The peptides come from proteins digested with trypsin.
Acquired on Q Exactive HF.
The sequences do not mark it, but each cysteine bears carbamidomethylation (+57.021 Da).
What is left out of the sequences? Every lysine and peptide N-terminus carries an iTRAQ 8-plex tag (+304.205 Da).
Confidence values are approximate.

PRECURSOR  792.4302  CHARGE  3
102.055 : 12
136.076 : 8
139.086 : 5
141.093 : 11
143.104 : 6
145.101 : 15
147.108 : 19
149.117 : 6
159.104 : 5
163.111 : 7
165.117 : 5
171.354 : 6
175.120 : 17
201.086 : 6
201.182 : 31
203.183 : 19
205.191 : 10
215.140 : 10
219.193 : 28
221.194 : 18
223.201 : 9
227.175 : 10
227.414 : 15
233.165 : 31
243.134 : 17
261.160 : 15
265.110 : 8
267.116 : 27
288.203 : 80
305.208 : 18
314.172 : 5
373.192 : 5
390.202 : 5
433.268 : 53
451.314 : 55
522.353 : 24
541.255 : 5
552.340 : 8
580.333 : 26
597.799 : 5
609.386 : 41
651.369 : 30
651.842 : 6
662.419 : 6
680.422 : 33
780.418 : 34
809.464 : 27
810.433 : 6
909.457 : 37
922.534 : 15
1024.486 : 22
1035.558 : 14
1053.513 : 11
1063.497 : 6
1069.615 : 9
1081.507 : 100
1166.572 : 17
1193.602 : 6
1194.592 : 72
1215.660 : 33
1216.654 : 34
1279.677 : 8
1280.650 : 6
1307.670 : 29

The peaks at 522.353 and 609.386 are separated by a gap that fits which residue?
It works out to 87.033, which fits serine (S) (residue mass 87.032).

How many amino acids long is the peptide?
Residue count: 16.

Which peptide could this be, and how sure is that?
QFAEENGLLFLEASAK [very likely, 90%]

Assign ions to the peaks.
102.055 -> E immonium; 390.202 -> internal FLE; 433.268 -> b1; 451.314 -> y1; 522.353 -> y2; 552.340 -> a2; 580.333 -> b2; 609.386 -> y3; 651.369 -> b3; 662.419 -> y4-18; 680.422 -> y4; 780.418 -> b4; 809.464 -> y5; 909.457 -> b5; 922.534 -> y6; 1063.497 -> b7-17; 1069.615 -> y7; 1193.602 -> b8

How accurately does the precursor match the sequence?
The mass error is -12.9 ppm, as the calculated m/z is 792.4404.

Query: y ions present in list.
y1, y2, y3, y4, y5, y6 and y7.